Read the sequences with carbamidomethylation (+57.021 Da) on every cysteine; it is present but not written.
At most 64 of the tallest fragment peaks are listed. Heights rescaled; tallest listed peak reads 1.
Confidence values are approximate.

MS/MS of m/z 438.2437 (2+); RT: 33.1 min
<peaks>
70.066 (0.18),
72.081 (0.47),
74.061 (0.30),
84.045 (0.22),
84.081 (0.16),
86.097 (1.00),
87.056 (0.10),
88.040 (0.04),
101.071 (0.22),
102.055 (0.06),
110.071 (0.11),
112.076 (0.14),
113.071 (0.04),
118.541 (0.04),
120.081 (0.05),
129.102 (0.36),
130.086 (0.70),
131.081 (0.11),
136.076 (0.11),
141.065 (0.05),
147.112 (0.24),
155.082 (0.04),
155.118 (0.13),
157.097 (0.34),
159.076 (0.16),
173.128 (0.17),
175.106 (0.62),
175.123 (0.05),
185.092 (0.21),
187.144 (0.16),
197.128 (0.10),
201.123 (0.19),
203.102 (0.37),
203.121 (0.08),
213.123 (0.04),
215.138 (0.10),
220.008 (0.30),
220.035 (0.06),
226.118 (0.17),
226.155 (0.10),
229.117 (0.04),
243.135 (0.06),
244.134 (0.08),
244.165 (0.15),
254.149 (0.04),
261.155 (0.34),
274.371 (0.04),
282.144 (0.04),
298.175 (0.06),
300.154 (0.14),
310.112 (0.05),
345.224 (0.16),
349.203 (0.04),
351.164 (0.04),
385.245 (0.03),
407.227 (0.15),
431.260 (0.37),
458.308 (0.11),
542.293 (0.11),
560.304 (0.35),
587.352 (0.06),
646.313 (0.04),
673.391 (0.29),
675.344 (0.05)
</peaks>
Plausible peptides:
#1 TTIEGLNK (0.99)
Modified residues: none | Precursor error: -3.6 ppm | Bond coverage: 5 of 7 | Species: Drosophila melanogaster | Stretches of unproven order: G5-L6
Annotated peaks:
<peaks>
70.066 (0.18) ?,
72.081 (0.47) ?,
74.061 (0.30) a1,
84.045 (0.22) imm E-H2O,
84.081 (0.16) imm K-NH3,
86.097 (1.00) imm L/I,
87.056 (0.10) imm N,
88.040 (0.04) ?,
101.071 (0.22) ?,
102.055 (0.06) imm E,
110.071 (0.11) ?,
112.076 (0.14) ?,
113.071 (0.04) ?,
118.541 (0.04) ?,
120.081 (0.05) ?,
129.102 (0.36) y1-H2O,
130.086 (0.70) y1-NH3,
131.081 (0.11) ?,
136.076 (0.11) ?,
141.065 (0.05) ?,
147.112 (0.24) y1,
155.082 (0.04) ?,
155.118 (0.13) ?,
157.097 (0.34) ?,
159.076 (0.16) ?,
173.128 (0.17) ?,
175.106 (0.62) a2,
175.123 (0.05) ?,
185.092 (0.21) b2-H2O,
187.144 (0.16) internal-TI-CO,
197.128 (0.10) internal-TI-H2O,
201.123 (0.19) ?,
203.102 (0.37) b2,
203.121 (0.08) ?,
213.123 (0.04) ?,
215.138 (0.10) internal-TI,
220.008 (0.30) ?,
220.035 (0.06) ?,
226.118 (0.17) ?,
226.155 (0.10) ?,
229.117 (0.04) ?,
243.135 (0.06) internal-IE,
244.134 (0.08) ?,
244.165 (0.15) ?,
254.149 (0.04) ?,
261.155 (0.34) y2,
274.371 (0.04) ?,
282.144 (0.04) internal-IEG-H2O,
298.175 (0.06) b3-H2O,
300.154 (0.14) internal-IEG,
310.112 (0.05) ?,
345.224 (0.16) ?,
349.203 (0.04) ?,
351.164 (0.04) ?,
385.245 (0.03) ?,
407.227 (0.15) ?,
431.260 (0.37) y4,
458.308 (0.11) ?,
542.293 (0.11) y5-H2O,
560.304 (0.35) y5,
587.352 (0.06) ?,
646.313 (0.04) ?,
673.391 (0.29) y6,
675.344 (0.05) ?
</peaks>

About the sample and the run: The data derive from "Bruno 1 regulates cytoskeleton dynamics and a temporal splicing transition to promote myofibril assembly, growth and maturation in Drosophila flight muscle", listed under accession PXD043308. Origin (species): Drosophila melanogaster. Dissected flight muscle (30 flies per sample) processed with iST kit (trypsin); peptides separated on 25 cm C18 nanoLC column, 100 min gradient; Q Exactive HF, data-dependent top-10 acquisition, label-free. The peptides come from proteins digested with trypsin. Mass spectrometer: Q Exactive HF. Fragmentation method: HCD.